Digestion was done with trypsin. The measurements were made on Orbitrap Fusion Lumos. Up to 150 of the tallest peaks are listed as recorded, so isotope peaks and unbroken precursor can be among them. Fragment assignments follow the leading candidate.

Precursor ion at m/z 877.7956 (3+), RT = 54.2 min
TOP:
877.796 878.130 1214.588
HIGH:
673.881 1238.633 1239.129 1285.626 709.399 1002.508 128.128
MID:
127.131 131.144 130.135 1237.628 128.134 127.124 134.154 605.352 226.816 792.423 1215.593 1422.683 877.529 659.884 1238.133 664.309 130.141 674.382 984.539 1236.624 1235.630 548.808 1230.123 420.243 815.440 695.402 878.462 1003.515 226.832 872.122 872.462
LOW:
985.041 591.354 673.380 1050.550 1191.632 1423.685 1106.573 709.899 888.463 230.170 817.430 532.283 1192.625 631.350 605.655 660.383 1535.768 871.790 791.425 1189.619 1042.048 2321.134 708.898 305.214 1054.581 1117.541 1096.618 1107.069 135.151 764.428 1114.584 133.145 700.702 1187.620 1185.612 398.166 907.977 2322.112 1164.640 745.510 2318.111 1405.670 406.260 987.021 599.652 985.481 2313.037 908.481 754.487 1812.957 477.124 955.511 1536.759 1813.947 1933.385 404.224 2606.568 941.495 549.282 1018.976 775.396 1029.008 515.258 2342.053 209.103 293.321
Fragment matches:
877.80 p^3
878.13 p^3 isotope
1214.59 y(10)
673.88 b(6)^2
1285.63 y(11)
709.40 b(7)^2
1002.51 y(8)
128.13 tag reporter
127.13 tag reporter
131.14 tag reporter
130.14 tag reporter
128.13 tag reporter
127.12 tag reporter
134.15 tag reporter
605.35 b(5)^2
1215.59 y(10) isotope
1422.68 y(12)
664.31 b(3)
130.14 tag reporter
674.38 b(6)^2 isotope
984.54 y(14)^2
548.81 b(4)^2
420.24 b(1)
815.44 b(9)^2
878.46 p^3 2nd isotope
1003.52 y(8) isotope
872.12 p-NH3^3
872.46 p-NH3^3 isotope
985.04 y(14)^2 isotope
1050.55 b(13)^2
1423.69 y(12) isotope
1106.57 y(16)^2
709.90 b(7)^2 isotope
888.46 y(7)
817.43 y(6)
532.28 y(4)
631.35 y(5)
1535.77 y(13)
871.79 p-H2O^3
1042.05 y(15)^2
305.21 intact tag
1117.54 y(9)
1096.62 b(4)
1107.07 y(16)^2 isotope
135.15 tag reporter
1114.58 b(14)^2
133.15 tag reporter
398.17 internal-APDN
907.98 b(11)^2
1405.67 y(12)-NH3
985.48 y(8)-NH3
908.48 b(11)^2 isotope
754.49 internal-K[TMTpro]LHA
1536.76 y(13) isotope
404.22 y(3)
549.28 b(2)
515.26 y(4)-NH3
209.10 internal-HA
Rank 1: [TMTpro]-DEDK[TMTpro]LHAPDNAWVQQTR
Match probability: 99%
Could also be: none
PTMs: a TMTpro tag on the N-terminus and a TMTpro tag on K4 | Elemental formula: C102[13C]14H181N29[15N]4O36 | Precursor mass error: -1.8 ppm | Bond coverage: 14 of 16 | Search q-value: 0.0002 | Order taken from the database: Q15-R17